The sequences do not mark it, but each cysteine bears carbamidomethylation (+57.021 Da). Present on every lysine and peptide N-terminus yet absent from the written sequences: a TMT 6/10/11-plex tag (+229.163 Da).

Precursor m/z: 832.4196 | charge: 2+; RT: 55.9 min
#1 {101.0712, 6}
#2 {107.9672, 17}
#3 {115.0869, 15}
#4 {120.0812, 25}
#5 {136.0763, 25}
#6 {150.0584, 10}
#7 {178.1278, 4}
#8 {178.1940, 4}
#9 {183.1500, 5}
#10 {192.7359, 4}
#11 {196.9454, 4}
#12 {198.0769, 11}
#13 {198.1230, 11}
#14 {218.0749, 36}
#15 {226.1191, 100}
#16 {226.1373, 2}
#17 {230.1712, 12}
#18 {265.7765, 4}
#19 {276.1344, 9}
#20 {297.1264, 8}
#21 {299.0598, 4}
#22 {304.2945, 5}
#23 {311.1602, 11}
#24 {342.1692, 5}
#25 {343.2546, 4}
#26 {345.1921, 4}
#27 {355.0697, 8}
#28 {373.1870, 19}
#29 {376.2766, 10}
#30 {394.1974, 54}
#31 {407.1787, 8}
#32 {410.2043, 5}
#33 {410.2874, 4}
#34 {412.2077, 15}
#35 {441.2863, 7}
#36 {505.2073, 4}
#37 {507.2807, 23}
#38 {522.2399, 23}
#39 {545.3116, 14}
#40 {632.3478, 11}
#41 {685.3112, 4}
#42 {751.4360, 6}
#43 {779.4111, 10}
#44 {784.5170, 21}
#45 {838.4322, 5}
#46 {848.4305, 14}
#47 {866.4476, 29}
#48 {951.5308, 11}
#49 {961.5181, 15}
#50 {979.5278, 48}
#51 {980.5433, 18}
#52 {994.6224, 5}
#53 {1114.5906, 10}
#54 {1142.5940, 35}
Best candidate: LSDSFSLYPQFM (confidence 99%)
Modified residues: only the fixed ones | Chemical formula: C75[13C]4H115N14[15N]O22S | Theoretical neutral mass: 1662.8166 Da | Mass error: +4.8 ppm | Explained intensity: 42% | Cleavages seen: 9 of 11 | Order not fixed by the main ion series: S2-D3, P9-Q10
Fragment matches:
#1 {101.0712, 6} <imm(Q)>
#2 {107.9672, 17} <?>
#3 {115.0869, 15} <?>
#4 {120.0812, 25} <imm(F)>
#5 {136.0763, 25} <imm(Y)>
#6 {150.0584, 10} <y1>
#7 {178.1278, 4} <?>
#8 {178.1940, 4} <?>
#9 {183.1500, 5} <?>
#10 {192.7359, 4} <?>
#11 {196.9454, 4} <?>
#12 {198.0769, 11} <?>
#13 {198.1230, 11} <?>
#14 {218.0749, 36} <?>
#15 {226.1191, 100} <?>
#16 {226.1373, 2} <?>
#17 {230.1712, 12} <whole tag>
#18 {265.7765, 4} <?>
#19 {276.1344, 9} <?>
#20 {297.1264, 8} <y2>
#21 {299.0598, 4} <?>
#22 {304.2945, 5} <?>
#23 {311.1602, 11} <?>
#24 {342.1692, 5} <?>
#25 {343.2546, 4} <b1>
#26 {345.1921, 4} <?>
#27 {355.0697, 8} <?>
#28 {373.1870, 19} <int. PQF>
#29 {376.2766, 10} <?>
#30 {394.1974, 54} <?>
#31 {407.1787, 8} <?>
#32 {410.2043, 5} <?>
#33 {410.2874, 4} <?>
#34 {412.2077, 15} <?>
#35 {441.2863, 7} <?>
#36 {505.2073, 4} <y4-NH3>
#37 {507.2807, 23} <?>
#38 {522.2399, 23} <y4>
#39 {545.3116, 14} <b3>
#40 {632.3478, 11} <b4>
#41 {685.3112, 4} <y5>
#42 {751.4360, 6} <?>
#43 {779.4111, 10} <b5>
#44 {784.5170, 21} <?>
#45 {838.4322, 5} <?>
#46 {848.4305, 14} <b6-H2O>
#47 {866.4476, 29} <b6>
#48 {951.5308, 11} <a7>
#49 {961.5181, 15} <b7-H2O>
#50 {979.5278, 48} <b7>
#51 {980.5433, 18} <?>
#52 {994.6224, 5} <?>
#53 {1114.5906, 10} <?>
#54 {1142.5940, 35} <b8>

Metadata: In terms of species, the sample is from Rattus norvegicus. The sample: material: adenohypophysis; multiplexed conditions: negative control and GnRH (gonadorelin) treated. The protease used was trypsin. Spectra were recorded on Q Exactive HF using HCD fragmentation.